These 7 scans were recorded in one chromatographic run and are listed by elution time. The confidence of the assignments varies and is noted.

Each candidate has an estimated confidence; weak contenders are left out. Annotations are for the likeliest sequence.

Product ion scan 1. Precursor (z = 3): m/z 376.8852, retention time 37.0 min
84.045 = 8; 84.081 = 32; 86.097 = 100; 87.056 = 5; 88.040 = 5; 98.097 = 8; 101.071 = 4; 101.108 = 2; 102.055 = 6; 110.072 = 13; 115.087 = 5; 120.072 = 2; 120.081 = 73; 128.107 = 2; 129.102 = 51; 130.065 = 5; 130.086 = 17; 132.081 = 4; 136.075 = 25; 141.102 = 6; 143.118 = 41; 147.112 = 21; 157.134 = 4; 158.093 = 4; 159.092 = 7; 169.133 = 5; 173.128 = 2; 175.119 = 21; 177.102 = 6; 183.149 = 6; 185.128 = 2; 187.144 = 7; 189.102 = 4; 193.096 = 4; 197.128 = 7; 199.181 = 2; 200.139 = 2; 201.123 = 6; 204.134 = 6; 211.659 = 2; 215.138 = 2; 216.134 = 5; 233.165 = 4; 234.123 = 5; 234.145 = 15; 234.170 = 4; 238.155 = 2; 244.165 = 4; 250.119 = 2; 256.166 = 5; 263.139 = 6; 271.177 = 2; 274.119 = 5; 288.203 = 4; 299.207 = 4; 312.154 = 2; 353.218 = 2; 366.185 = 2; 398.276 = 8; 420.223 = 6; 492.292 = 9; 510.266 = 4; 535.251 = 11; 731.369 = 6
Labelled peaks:
- y1, 147.112
- y2, 234.145
- y3, 420.223
- y4, 535.251
- y6, 731.369
- y6 2+, 366.185
- b2, 299.207
- b3, 398.276
- y1-H2O, 129.102
- y1-NH3, 130.086
- y2-H2O, 216.134
- b2-H2O 2+, 141.102
- a1, 143.118
- PVD internal, 312.154
- Imm-K-NH3, 84.081
- Imm-L/I, 86.097
- Imm-D, 88.040
- Imm-K, 101.108
- Imm-W, 159.092
Potential peptides:
* (cam)-IKVPVDWSK (leaning)
* IK(cam)VPVDWSK (doubtful)
Localization is not certain.

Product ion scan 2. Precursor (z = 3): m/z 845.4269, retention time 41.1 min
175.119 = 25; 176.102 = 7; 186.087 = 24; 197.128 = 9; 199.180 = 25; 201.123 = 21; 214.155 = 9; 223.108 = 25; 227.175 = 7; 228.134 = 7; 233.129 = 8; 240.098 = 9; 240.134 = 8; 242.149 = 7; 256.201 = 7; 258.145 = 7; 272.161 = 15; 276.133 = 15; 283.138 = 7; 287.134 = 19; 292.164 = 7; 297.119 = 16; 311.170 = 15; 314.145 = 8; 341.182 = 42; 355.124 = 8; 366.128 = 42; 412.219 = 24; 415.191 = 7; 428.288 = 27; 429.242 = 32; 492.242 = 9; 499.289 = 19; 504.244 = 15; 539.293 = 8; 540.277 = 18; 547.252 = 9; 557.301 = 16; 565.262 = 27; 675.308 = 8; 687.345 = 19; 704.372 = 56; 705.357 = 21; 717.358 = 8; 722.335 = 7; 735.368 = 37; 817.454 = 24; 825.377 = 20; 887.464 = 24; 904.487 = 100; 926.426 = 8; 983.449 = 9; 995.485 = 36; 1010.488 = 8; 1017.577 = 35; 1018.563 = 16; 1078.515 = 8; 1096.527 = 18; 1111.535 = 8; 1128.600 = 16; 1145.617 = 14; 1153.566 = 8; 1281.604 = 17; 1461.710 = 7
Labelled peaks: -
Potential peptides: unknown

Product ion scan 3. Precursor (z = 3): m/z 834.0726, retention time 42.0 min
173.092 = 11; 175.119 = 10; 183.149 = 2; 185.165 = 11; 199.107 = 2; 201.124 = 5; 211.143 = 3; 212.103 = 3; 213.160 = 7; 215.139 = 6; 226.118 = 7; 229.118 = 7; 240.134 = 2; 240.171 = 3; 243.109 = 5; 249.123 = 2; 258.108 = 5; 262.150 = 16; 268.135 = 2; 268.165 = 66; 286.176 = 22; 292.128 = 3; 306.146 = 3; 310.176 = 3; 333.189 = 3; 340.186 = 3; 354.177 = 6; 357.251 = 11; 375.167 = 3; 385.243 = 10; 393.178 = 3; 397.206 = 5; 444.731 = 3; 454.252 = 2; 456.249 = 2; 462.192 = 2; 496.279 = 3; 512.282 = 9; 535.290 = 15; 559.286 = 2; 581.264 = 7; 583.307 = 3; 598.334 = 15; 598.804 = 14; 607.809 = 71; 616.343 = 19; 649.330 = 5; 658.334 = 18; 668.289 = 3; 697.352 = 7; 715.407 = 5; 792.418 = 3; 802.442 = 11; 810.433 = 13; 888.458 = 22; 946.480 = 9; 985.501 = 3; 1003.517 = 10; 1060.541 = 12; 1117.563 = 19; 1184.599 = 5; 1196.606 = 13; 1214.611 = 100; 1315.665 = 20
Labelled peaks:
- y1, 175.119
- y2, 262.150
- y3, 333.189
- b2, 173.092
- b3, 286.176
- b4, 385.243
- b3-H2O, 268.165
- b5-H2O, 496.279
- b6-H2O, 583.307
- a4, 357.251
- PGG internal, 212.103
- SGF internal, 292.128
- GFT internal, 306.146
- VSM(cam) internal, 375.167
- TSGF internal, 393.178
Potential peptides:
* ATLVESSTSGFTPGGGGSSVSM(cam)IASR (tentative)

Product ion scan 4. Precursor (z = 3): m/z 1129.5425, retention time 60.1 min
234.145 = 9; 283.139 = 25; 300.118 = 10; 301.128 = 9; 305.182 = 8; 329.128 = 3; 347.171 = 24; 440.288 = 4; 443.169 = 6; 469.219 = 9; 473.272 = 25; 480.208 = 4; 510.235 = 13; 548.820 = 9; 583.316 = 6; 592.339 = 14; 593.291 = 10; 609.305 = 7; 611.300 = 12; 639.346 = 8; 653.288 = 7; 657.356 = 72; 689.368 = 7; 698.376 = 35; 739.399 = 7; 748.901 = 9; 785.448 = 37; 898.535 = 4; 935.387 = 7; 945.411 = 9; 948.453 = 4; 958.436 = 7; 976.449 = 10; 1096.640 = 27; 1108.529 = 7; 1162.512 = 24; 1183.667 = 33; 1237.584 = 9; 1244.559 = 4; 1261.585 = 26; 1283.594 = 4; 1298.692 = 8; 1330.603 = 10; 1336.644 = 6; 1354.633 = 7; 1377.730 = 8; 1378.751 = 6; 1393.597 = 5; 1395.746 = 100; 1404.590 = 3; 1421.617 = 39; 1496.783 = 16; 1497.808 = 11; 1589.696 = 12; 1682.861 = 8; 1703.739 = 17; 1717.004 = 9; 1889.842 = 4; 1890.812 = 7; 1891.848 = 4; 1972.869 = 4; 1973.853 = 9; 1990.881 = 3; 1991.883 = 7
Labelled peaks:
- y2, 234.145
- y3, 305.182
- y5, 473.272
- y7, 657.356
- y8, 785.448
- y9, 898.535
- y11, 1096.640
- y11 2+, 548.820
- y12, 1183.667
- y12 2+, 592.339
- y13, 1298.692
- y14, 1395.746
- y14 2+, 698.376
- y15, 1496.783
- y15 2+, 748.901
- y16, 1682.861
- b3, 347.171
- b4, 510.235
- b5, 609.305
- b8, 976.449
- b10, 1162.512
- b11, 1261.585
- b12, 1421.617
- b14, 1589.696
- b15, 1703.739
- b16, 1889.842
- b16 2+, 945.411
- b17, 1990.881
- b22 2+, 1244.559
- y7-H2O, 639.346
- y14-H2O, 1377.730
- y14-H2O 2+, 689.368
- b8-H2O, 958.436
- b12-NH3, 1404.590
- b17-H2O, 1972.869
- b17-NH3, 1973.853
- a8, 948.453
- PAN internal, 283.139
- PDS internal, 300.118
- NW internal, 301.128
- C(cam)PA internal, 329.128
- PTIK internal, 440.288
- C(cam)PAN internal, 443.169
- PANW internal, 469.219
- PDSPTI internal, 611.300
- b17 iso1, 1991.883
Potential peptides:
* AFQYVETHGEVC(cam)PANWTPDSPTIKPSPAASK via the M+1 peak (fairly confident)

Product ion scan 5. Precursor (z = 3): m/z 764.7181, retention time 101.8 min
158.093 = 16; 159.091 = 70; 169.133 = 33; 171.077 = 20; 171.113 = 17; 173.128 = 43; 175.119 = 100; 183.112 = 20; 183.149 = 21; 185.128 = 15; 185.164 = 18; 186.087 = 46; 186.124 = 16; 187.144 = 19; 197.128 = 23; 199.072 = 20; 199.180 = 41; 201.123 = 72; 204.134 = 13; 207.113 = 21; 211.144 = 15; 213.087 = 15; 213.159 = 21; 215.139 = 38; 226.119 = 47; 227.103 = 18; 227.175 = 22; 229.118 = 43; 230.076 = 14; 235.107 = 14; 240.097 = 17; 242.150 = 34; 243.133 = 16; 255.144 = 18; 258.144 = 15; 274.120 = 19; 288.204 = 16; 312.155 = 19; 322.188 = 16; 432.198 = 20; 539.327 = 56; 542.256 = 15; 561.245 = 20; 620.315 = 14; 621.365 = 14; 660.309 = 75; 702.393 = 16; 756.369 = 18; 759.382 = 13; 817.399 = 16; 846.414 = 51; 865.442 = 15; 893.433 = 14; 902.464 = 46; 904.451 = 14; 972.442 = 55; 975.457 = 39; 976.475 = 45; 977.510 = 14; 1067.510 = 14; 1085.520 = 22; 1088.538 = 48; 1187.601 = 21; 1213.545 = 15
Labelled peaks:
- y1, 175.119
- y3, 432.198
- y4, 561.245
- y5, 660.309
- y6, 759.382
- y7, 846.414
- y8, 975.457
- y9, 1088.538
- y10, 1187.601
- b2, 186.087
- b5, 542.256
- y2-NH3, 255.144
- a2, 158.093
Potential peptides:
* NAEQVSFNTIVIESVVEC(cam)PR via the M+1 peak (confident)

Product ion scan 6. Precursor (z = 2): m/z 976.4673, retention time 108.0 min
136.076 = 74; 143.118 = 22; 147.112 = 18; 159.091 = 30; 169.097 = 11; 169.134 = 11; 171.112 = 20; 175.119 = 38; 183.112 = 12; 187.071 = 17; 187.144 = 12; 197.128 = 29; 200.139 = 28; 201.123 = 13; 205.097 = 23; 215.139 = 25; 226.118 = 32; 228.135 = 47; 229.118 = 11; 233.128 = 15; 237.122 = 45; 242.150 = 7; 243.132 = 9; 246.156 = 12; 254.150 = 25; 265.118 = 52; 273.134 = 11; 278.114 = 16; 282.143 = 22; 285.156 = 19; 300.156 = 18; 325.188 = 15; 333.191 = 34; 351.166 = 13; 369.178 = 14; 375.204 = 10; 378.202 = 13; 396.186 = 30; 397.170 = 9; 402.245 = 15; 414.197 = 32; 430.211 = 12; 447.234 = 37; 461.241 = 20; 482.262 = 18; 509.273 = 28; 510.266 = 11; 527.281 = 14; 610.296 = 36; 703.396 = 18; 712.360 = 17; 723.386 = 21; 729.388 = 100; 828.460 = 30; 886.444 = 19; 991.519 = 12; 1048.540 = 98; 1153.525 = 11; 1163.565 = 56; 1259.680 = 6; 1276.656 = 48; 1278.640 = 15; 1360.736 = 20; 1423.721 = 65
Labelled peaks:
- y1, 147.112
- y2, 333.191
- y3, 447.234
- y4, 610.296
- y5, 723.386
- y6, 886.444
- b2, 205.097
- b4, 375.204
- y3-NH3, 430.211
- Imm-Y, 136.076
- Imm-W, 159.091
Potential peptides:
* FGIGDGN(deam)LQYYLYNWK (leaning)
* FGIGDGNLQ(deam)YYLYNWK (doubtful)
* FGIGDGNLQYYLYNWK via the M+1 peak (doubtful)

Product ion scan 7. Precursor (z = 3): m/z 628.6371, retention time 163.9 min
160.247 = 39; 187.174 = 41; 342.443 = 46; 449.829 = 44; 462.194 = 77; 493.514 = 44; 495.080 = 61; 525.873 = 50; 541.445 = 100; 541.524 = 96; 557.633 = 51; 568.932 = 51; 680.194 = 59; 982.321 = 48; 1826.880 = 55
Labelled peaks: -
Potential peptides: not identified

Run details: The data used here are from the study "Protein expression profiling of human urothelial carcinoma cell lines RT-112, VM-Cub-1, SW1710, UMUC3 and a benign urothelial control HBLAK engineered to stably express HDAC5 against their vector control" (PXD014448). Species of origin: Homo sapiens. The proteins had been digested by trypsin. Acquisition: HCD on Q Exactive.